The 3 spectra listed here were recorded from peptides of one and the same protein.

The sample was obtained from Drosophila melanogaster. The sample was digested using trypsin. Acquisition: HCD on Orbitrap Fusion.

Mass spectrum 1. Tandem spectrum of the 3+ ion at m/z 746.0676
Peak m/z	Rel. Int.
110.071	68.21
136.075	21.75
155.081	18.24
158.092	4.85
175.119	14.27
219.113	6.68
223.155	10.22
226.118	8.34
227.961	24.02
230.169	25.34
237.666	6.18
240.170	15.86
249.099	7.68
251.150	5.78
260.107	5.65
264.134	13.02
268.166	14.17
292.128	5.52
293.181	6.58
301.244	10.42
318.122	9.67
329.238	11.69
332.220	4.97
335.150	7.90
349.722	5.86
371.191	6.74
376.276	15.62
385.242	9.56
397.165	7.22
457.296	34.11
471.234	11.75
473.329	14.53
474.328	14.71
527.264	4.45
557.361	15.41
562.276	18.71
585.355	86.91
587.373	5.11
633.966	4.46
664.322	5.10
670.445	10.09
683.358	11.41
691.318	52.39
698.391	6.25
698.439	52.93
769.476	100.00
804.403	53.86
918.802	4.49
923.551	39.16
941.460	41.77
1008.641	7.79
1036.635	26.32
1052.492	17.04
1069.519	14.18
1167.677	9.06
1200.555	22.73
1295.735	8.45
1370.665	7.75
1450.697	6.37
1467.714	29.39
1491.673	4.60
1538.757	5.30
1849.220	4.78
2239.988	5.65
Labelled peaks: 175.119 is y1 +R, 335.150 is y2 +C[Carbamidomethyl], 562.276 is y4 +QV, 691.318 is y5 +E, 804.403 is y6 +I, 941.460 is y7 +H, 471.234 is y7²⁺, 1069.519 is y8 +Q, 1200.555 is y9 +M, 1370.665 is y11 +GI, 1467.714 is y12 +P, 1538.757 is y13 +A, 329.238 is b1 +[TMT6plex]-V, 457.296 is b2 +Q, 585.355 is b3 +Q, 698.439 is b4 +I, 769.476 is b5 +A, 923.551 is b7 +PG, 1036.635 is b8 +I, 1167.677 is b9 +M, 1295.735 is b10 +Q, 158.092 is y1-NH3, 318.122 is y2-NH3, 1052.492 is y8-NH3, 1450.697 is y12-NH3, 301.244 is a1, 557.361 is a3, 670.445 is a4, 1008.641 is a8, 155.081 is PG internal, 223.155 is HI-CO internal, 226.118 is APG internal, 251.150 is HI internal, 260.107 is MQ internal, 268.166 is PGI internal, 371.191 is IEQ internal, 397.165 is MQH internal, 527.264 is PGIMQ internal, 664.322 is PGIMQH internal, 110.071 is immonium H, 230.169 is intact tag
Proposed peptides: {"[TMT6plex]-VQQIAPGIMQHIEQVC[Carbamidomethyl]R": "99%"}

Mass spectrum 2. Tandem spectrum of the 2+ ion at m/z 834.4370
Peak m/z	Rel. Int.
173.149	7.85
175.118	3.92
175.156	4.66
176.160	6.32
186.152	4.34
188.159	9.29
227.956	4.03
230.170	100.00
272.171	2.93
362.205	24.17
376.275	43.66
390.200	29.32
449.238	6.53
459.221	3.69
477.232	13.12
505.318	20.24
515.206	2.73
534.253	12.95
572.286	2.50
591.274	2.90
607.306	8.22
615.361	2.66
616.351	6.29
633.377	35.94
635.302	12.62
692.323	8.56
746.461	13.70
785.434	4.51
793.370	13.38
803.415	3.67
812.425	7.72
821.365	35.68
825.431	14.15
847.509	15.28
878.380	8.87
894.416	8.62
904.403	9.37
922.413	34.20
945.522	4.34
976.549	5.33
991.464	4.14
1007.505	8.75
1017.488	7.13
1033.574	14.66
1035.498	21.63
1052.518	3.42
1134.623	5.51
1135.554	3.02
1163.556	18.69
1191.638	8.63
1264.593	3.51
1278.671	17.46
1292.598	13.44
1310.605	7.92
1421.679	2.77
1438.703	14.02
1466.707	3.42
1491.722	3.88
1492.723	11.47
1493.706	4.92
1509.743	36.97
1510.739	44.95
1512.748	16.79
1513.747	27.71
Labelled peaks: 376.275 is y1 +K[TMT6plex], 505.318 is y2 +E, 633.377 is y3 +Q, 746.461 is y4 +I, 847.509 is y5 +T, 976.549 is y6 +E, 1033.574 is y7 +G, 1134.623 is y8 +T, 1191.638 is y9 +G, 1278.671 is y10 +S, 390.200 is b1 +[TMT6plex]-C[Carbamidomethyl], 477.232 is b2 +S, 534.253 is b3 +G, 635.302 is b4 +T, 692.323 is b5 +G, 821.365 is b6 +E, 922.413 is b7 +T, 1035.498 is b8 +I, 1163.556 is b9 +Q, 1292.598 is b10 +E, 615.361 is y3-H2O, 616.351 is y3-NH3, 459.221 is b2-H2O, 904.403 is b7-H2O, 1017.488 is b8-H2O, 362.205 is a1, 449.238 is a2, 607.306 is a4, 793.370 is a6, 894.416 is a7, 1007.505 is a8, 1135.554 is a9, 825.431 is parent-H2O²⁺, 230.170 is intact tag
Proposed peptides: {"[TMT6plex]-C[Carbamidomethyl]SGTGETIQEK[TMT6plex]": "99%"}

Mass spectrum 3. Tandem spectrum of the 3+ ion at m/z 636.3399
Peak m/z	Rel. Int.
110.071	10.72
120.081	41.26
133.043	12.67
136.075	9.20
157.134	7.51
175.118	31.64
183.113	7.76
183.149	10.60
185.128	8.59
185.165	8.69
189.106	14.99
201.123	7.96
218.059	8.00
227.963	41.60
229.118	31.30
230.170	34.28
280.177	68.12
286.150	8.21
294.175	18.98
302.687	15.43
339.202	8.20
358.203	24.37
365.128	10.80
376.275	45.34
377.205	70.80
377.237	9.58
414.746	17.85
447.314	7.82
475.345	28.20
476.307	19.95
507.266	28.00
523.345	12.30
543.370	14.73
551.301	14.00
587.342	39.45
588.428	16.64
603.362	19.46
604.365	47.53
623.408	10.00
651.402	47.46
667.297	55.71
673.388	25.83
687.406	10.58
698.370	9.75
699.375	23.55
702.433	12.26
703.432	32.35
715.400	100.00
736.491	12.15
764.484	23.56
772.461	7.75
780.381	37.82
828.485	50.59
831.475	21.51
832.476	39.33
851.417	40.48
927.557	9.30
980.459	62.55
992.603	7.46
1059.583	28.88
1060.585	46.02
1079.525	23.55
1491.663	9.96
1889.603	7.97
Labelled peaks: 175.118 is y1 +R, 507.266 is y4 +GFQ, 667.297 is y5 +C[Carbamidomethyl], 780.381 is y6 +L, 851.417 is y7 +A, 980.459 is y8 +E, 1079.525 is y9 +V, 377.205 is b1 +[TMT6plex]-M[Oxidation], 587.342 is b3 +PL, 715.400 is b4 +Q, 828.485 is b5 +L, 927.557 is b6 +V, 286.150 is y2-NH3, 523.345 is b3-CH4SO, 651.402 is b4-CH4SO, 698.370 is b4-NH3, 764.484 is b5-CH4SO, 992.603 is b7-CH4SO, 687.406 is a4, 339.202 is PLQ internal, 365.128 is C[Carbamidomethyl]GF internal, 120.081 is immonium F, 133.043 is immonium C(cam), 230.170 is intact tag
Proposed peptides: {"[TMT6plex]-M[Oxidation]PLQLVEALC[Carbamidomethyl]GFQR": "99%"}

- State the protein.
  DnaJ-like-2, isoform A (Droj2, Q9VFV9).

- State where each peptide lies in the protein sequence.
  VQQIAPGIMQHIEQVCR (168-184), CSGTGETIQEK (186-196), MPLQLVEALCGFQR (268-281).

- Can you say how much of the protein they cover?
  covered=42; length=403 residues; coverage=10%